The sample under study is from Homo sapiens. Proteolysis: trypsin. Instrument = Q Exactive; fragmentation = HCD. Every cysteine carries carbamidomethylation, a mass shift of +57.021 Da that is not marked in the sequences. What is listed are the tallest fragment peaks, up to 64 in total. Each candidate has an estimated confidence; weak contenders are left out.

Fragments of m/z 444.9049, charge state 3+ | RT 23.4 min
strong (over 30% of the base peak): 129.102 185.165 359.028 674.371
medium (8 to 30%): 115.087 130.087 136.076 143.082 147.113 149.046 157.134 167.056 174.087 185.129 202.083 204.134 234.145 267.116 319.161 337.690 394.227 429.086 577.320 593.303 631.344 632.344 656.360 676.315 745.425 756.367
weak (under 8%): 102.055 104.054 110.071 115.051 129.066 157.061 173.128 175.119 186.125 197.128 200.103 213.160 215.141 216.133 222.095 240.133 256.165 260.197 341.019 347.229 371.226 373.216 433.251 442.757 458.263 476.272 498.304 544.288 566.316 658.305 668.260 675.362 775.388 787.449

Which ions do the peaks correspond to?
y1 147.113 | y2 234.145 | y3 347.229 | y4 476.272 | y5 577.320 | y6 674.371 | y6++ 337.690 | y7 787.449 | y7++ 394.227 | y10++ 566.316 | b2 202.083 | y1-H2O 129.102 | y1-NH3 130.087 | y2-H2O 216.133 | y4-H2O 458.263 | y6-H2O 656.360 | a2 174.087 | int(EKL) 371.226 | imm. E 102.055

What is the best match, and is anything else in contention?
NSSEKLPTELSK, 99%

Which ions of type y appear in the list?
y1, y2, y3, y4, y5, y6, y7 and y10.

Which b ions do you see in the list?
b2.